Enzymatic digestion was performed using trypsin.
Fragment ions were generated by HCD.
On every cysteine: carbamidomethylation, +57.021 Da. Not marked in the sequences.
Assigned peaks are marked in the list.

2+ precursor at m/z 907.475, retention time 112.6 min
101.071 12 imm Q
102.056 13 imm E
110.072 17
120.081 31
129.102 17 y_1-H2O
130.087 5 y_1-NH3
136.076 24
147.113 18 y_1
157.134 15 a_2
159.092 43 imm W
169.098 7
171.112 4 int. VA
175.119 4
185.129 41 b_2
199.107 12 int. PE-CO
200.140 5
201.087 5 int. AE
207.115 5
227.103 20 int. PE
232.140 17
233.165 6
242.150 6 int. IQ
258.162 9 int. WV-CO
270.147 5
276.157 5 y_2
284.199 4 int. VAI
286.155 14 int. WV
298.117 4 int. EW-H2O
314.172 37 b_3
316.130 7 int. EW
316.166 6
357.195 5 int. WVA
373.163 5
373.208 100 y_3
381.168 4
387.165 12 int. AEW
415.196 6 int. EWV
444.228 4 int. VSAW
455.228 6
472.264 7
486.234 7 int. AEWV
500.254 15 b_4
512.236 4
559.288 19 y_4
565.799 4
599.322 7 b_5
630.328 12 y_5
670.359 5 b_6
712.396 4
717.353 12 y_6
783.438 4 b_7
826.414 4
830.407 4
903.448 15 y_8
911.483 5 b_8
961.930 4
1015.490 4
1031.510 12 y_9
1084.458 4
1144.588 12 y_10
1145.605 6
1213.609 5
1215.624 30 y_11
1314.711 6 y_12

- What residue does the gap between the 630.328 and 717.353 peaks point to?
  For a gap of 87.025, the match is serine (S), with residue mass 87.032.

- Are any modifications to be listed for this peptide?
  No, none.

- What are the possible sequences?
  LAEWVAIQSVSAWPEK
Confidence in the match: confident

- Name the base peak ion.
  For m/z 373.208, the assignment is y_3: the last 3 residues (PEK), charge 1+.

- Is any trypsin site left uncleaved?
  It has none.

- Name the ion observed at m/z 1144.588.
  What appears at m/z 1144.588 is y_10, namely the last 10 residues (IQSVSAWPEK), charge 1+.